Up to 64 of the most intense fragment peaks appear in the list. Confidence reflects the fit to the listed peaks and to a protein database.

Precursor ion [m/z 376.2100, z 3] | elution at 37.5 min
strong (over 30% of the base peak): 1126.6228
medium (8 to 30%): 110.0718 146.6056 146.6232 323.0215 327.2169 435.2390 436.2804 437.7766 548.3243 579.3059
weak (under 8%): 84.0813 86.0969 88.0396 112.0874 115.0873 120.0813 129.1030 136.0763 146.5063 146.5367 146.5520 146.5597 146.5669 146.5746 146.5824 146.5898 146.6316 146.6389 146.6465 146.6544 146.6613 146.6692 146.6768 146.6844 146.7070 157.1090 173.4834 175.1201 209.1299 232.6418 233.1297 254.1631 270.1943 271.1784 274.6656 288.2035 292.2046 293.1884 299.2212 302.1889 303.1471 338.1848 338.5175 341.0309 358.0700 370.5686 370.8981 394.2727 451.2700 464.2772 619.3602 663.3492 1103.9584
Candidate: RLGHDPYRL
Confidence in the match: 0.99
Lower-ranked matches: none found
Molecular formula: C50H79N17O13
Calculated mass: 1125.6043 Da
Intensity explained: 62%
Source protein: Protein SON (SON, P18583)
Species: Homo sapiens
Order taken from the database: R1-L2, R8-L9
Annotated peaks:
mz,ion
288.20,y2
451.27,y3
548.32,y4
274.67,y4++
663.35,y5
270.19,b2
327.22,b3
464.28,b4
232.64,b4++
579.31,b5
271.18,y2-NH3
299.22,a3
436.28,a4
1126.62,parent
86.10,imm(L/I)
88.04,imm(D)
110.07,imm(H)
112.09,imm(R-NH3)
136.08,imm(Y)

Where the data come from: Sample source (organism): Homo sapiens. The sample: run type: fraction series; strain: SK-N-MC expressing HLA-A*02:01; material: cells; health: Ewing sarcoma; treatment: untreated; extract: HLA class I peptides (bb7.2 immunoprecipitation); fraction: 8. The peptides went into the measurement without being digested by a protease. MS/MS acquired on Orbitrap Fusion.